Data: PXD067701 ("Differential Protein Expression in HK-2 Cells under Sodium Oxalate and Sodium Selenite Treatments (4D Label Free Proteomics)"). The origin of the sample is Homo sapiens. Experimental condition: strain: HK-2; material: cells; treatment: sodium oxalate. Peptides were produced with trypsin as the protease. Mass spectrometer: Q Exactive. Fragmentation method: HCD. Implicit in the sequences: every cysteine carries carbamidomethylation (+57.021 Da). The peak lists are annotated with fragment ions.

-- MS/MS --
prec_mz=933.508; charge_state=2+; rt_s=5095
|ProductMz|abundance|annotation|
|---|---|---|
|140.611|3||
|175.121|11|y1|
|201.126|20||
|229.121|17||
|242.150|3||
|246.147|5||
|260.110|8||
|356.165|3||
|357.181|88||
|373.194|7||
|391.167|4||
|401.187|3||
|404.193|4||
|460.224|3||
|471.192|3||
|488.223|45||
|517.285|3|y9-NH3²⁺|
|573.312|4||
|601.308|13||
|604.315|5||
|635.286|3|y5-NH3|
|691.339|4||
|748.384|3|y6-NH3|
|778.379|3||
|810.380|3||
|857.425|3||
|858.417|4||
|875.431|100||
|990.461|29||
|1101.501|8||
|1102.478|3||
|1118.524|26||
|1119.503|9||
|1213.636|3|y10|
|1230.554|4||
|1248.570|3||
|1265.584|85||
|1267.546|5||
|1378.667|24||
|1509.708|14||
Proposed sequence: SPANLAVYTALLQPHDR
Confidence in the match: 30%
Observed mass: 1865.001 Da